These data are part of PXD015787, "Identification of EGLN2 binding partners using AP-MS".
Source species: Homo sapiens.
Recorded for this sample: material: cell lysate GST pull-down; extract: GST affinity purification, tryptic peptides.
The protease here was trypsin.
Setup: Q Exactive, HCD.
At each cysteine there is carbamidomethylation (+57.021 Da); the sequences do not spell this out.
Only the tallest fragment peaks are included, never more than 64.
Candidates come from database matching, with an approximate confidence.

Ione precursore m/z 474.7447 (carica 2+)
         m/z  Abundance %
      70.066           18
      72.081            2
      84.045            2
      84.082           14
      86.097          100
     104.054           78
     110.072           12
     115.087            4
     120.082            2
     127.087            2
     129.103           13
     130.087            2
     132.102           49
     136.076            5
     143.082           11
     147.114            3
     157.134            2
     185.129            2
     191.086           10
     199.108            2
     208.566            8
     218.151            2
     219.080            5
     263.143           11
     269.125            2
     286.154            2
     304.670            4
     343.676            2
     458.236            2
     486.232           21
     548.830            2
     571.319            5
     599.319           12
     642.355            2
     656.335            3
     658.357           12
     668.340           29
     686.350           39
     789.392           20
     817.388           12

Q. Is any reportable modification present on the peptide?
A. Modifications to report: none.

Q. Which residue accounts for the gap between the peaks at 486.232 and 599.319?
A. Peak-to-peak difference 113.087; matches leucine or isoleucine (L/I), residue mass 113.084.

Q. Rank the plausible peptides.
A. ERAEISML, strong

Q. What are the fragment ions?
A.
y1	132.102
y2	263.143
b2	286.154
b4	486.232
b5	599.319
b6	686.350
b6 2+	343.676
b7	817.388
b2-NH3	269.125
b6-H2O	668.340
a4	458.236
a5	571.319
a6	658.357
a7	789.392
int(SM-CO)	191.086
int(SM)	219.080
imm(E-H2O)	84.045
imm(L/I)	86.097
imm(M)	104.054

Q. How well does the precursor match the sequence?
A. Expected m/z 474.7446; deviation +0.2 ppm.

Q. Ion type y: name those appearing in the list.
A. y1 and y2.